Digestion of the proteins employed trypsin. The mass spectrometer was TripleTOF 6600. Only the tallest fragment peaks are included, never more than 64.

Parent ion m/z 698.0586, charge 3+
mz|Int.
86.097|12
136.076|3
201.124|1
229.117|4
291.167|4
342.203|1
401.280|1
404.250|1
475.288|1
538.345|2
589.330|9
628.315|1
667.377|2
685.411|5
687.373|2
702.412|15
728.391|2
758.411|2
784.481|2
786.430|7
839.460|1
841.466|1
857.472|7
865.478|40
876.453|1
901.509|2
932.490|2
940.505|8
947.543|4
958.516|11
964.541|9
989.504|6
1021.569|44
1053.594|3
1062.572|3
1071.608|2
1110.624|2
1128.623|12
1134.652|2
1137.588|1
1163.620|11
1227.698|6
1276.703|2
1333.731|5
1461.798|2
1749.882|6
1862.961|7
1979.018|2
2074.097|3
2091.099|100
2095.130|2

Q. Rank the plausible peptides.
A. TGEGKTLVATLGVYLNALSGK - 0.99

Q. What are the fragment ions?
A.
ion	m/z
y10	1021.57
y8	865.48
y7	702.41
imm L/I	86.10
b12	1128.62
b10	958.52
y6	589.33
y9	964.54
b10-H2O	940.51
b8	786.43
b9	857.47
b13	1227.70
y3	291.17
imm Y	136.08
b11-H2O	1053.59
b7	687.37
y11	1134.65
b18 2+	901.51
b11	1071.61
b12-H2O	1110.62
internal LS	201.12
y5	475.29
y4	404.25
b9-H2O	839.46

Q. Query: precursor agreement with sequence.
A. Error -1.7 ppm vs. calculated m/z 698.0598.

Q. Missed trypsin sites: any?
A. Cleavage did not occur after K5; the total is 1.